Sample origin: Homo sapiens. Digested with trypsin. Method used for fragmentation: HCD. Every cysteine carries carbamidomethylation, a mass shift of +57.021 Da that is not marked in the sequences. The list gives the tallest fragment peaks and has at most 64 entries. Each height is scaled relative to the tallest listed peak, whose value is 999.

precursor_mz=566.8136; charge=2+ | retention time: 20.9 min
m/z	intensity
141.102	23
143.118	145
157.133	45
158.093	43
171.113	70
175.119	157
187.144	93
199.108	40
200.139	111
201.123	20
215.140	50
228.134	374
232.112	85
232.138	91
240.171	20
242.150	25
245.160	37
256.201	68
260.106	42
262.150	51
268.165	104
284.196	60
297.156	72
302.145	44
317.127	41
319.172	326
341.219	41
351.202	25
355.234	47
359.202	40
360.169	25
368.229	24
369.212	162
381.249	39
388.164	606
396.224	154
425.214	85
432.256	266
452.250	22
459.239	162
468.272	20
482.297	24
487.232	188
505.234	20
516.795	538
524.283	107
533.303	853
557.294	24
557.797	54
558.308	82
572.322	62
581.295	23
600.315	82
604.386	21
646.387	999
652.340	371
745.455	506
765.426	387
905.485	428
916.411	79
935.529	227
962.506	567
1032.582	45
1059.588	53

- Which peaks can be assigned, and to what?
  175.119 (y1) | 232.138 (y2) | 319.172 (y3) | 432.256 (y4) | 533.303 (y5) | 646.387 (y6) | 745.455 (y7) | 905.485 (y8) | 962.506 (y9) | 171.113 (b1) | 228.134 (b2) | 388.164 (b3) | 487.232 (b4) | 600.315 (b5) | 158.093 (y1-NH3) | 302.145 (y3-NH3) | 143.118 (a1) | 200.139 (a2) | 360.169 (a3) | 459.239 (a4) | 572.322 (a5) | 187.144 (int IT-CO) | 201.123 (int IS) | 215.140 (int IT) | 232.112 (int CV-CO) | 260.106 (int CV) | 317.127 (int GCV)

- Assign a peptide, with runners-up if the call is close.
  (+42.01)-KGCVITISGR (90%)

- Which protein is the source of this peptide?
  Cytosolic acyl coenzyme A thioester hydrolase (ACOT7, O00154), residues 286 to 295.

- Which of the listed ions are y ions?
  y1, y2, y3, y4, y5, y6, y7, y8 and y9.

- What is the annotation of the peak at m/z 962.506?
  The ion y9 accounts for m/z 962.506: the last 9 residues (GCVITISGR), charge 1+.